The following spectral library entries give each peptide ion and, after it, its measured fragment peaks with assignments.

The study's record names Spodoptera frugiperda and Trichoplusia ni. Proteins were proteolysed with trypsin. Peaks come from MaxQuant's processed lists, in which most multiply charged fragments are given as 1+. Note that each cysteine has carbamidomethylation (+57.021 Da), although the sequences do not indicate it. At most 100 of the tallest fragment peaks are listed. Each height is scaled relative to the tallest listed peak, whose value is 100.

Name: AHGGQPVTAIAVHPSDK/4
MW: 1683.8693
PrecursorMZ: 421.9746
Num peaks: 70
120.081 3
129.102 5 y1-H2O
130.086 1 y1-NH3
136.075 1
143.118 3
145.097 17 internal TA-CO
147.113 5 y1
157.098 5
157.134 8 internal AI-CO
166.061 3
169.134 15
173.092 16 internal TA
175.120 2
178.211 1
181.109 2 a2
185.129 6 internal AI
192.077 3
209.104 15 b2
212.109 2
221.128 3
235.119 5 internal HP
237.135 1 internal VH
243.108 1 internal GGQ
244.166 1
256.165 2 internal AIA
262.141 3 y2
266.123 6 b3
281.113 3
286.177 6 internal TAI
290.161 1
298.176 2 internal PVT
300.120 1 internal PSD
307.142 5
308.173 8 internal AVH
323.145 6 b4
324.102 1
340.173 12
349.171 4 y3
357.213 3 internal TAIA
380.166 1 internal HGGQ
391.137 6
416.166 5
428.213 4 y4-H2O
433.191 3 b5-H2O
434.179 5 b5-NH3
446.225 46 y4
451.205 100 b5
470.205 5
503.236 11
548.255 12 b6
565.275 8 y5-H2O
583.284 21 y5
594.261 1
602.303 4
607.283 1
617.276 4
619.330 7
647.319 1
672.364 1
681.348 3
682.352 11 y6
688.318 6
720.369 1
735.385 1 y7-H2O
745.335 19
753.390 57 y7
866.475 37 y8
868.468 1
937.511 8 y9
1038.563 4 y10
Match confidence: 99%

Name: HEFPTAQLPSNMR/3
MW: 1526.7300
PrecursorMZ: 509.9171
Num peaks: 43
120.081 4 immonium F
129.103 16
136.076 2
147.114 3
147.374 2
147.390 8
147.414 10
159.092 2
175.119 3 y1
175.726 2
183.150 3
185.164 2
187.144 3
195.113 3
197.129 3
200.104 2 internal AQ
200.140 5
244.165 4
245.103 2
266.150 7
267.109 3 b2
271.456 2
276.215 2
297.192 21
297.639 3 b5-H2O++
301.188 2
315.272 2
333.153 7 b6-H2O++
354.166 3
394.245 66
412.254 20
414.178 12 b3
500.261 3 y9-H2O++
507.240 8 y4
594.270 12 b5-H2O
604.289 100 y5
612.282 9 b5
683.323 3 b6
717.379 4 y6
811.374 20 b7
896.473 17
1043.050 3
1531.224 2
Match confidence: 99%